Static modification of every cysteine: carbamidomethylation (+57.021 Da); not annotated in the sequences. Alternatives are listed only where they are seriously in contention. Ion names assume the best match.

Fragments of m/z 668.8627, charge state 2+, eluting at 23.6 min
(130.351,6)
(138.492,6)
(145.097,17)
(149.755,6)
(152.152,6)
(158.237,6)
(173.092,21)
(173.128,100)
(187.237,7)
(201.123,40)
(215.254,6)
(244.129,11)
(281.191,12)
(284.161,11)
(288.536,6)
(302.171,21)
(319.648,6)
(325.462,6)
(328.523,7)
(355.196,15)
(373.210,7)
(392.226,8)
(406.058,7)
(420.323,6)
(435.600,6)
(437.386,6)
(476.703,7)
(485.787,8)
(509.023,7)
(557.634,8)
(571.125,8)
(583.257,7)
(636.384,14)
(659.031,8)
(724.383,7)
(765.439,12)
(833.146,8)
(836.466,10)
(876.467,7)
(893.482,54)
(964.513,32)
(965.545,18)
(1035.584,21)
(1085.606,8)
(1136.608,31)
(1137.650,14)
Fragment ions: 281.191 = y2 +QK[Label:13C(6)] | 636.384 = y5 +NIQ | 765.439 = y6 +E | 836.466 = y7 +A | 893.482 = y8 +G | 964.513 = y9 +A | 1035.584 = y10 +A | 1136.608 = y11 +T | 201.123 = b2 +TV | 302.171 = b3 +T | 373.210 = b4 +A | 392.226 = y3-NH3 | 876.467 = y8-NH3 | 284.161 = b3-H2O | 355.196 = b4-H2O | 173.128 = a2 | 145.097 = int(TA-CO) | 173.092 = int(TA) | 244.129 = int(TAA)
First choice: TVTAAGAENIQQK[Label:13C(6)] (prob. 99%)
Chemical formula: C49[13C]6H95N17O21
Monoisotopic mass: 1335.7090 Da
Error: +1.4 ppm
Share of listed intensity explained: 69%
Bonds covered: 8 of 12
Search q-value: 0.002
Source protein: Sister chromatid cohesion protein PDS5 homolog A (PDS5A, Q29RF7)
Species: Homo sapiens
Observed mass: 1335.711 Da
Order not shown by the fragments: T1-V2, N9-Q11, Q12-K13

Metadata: The sample under study is from Homo sapiens. The study asks how the E3 ligase adaptor ASB11 controls purinosome formation through ubiquitination of the purine synthesis enzyme PAICS. Cells overexpressing ASB11 (heavy SILAC) or an empty vector (light SILAC) were treated with MG132 and mixed, and ubiquitinated peptides were enriched to map ASB11 substrates. Sample conditions: material: kidney cells; treatment: proteasome inhibitor MG132; dose: 1 mM; time: 16 hours; medium: SILAC DMEM with 10% dialyzed fetal bovine serum; extract: K-ε-GG ubiquitin remnant peptide enrichment; method: SILAC (heavy Arg10/Lys6 vs light), Orbitrap Elite; silac mix: ASB11 overexpression (heavy) vs empty vector (light). Protein cleavage by trypsin. MS2 fragmentation method: HCD.